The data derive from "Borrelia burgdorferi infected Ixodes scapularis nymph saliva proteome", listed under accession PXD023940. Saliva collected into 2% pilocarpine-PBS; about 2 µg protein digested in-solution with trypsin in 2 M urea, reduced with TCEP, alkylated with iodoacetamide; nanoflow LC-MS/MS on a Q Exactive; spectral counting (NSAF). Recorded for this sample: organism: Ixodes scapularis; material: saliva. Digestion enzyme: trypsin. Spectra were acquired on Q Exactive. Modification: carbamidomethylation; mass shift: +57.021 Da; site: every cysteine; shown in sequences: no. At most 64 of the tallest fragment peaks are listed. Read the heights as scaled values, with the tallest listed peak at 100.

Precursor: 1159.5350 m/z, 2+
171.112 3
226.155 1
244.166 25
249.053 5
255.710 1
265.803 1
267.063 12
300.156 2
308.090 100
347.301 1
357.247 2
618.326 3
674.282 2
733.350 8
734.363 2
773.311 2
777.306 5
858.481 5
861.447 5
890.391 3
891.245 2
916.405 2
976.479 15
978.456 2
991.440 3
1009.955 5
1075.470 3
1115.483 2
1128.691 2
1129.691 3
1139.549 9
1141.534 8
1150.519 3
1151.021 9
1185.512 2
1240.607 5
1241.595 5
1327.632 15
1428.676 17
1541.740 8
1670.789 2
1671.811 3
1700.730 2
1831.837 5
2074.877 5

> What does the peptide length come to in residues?
It contains 20 residues.

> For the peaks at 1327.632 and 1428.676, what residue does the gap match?
The distance between the peaks is 101.044, which fits the residue mass of threonine (T), 101.048.

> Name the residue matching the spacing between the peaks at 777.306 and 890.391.
Difference 113.085, in line with leucine or isoleucine (L/I) (residue mass 113.084).

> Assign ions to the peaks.
y2	244.166
y3	357.247
y5	618.326
y6	733.350
y7	861.447
y8	976.479
y9	1139.549
y10	1240.607
y11	1327.632
y12	1428.676
y13	1541.740
y14	1670.789
y17^2+	1009.955
b2	171.112
b3	300.156
b7	777.306
b8	890.391
b9	991.440
b15	1700.730
b18	2074.877
y2-18	226.155
parent-18^2+	1150.519
parent-17^2+	1151.021

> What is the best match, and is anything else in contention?
VAESTCELTSTYN[+0.9840]KDTCLPK (confidence 0.99)

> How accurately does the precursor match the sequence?
m/z calculated: 1159.5300. Resulting error: +4.3 ppm.

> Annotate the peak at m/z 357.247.
That's y3 at m/z 357.247, in other words the last 3 residues (LPK), charge 1+.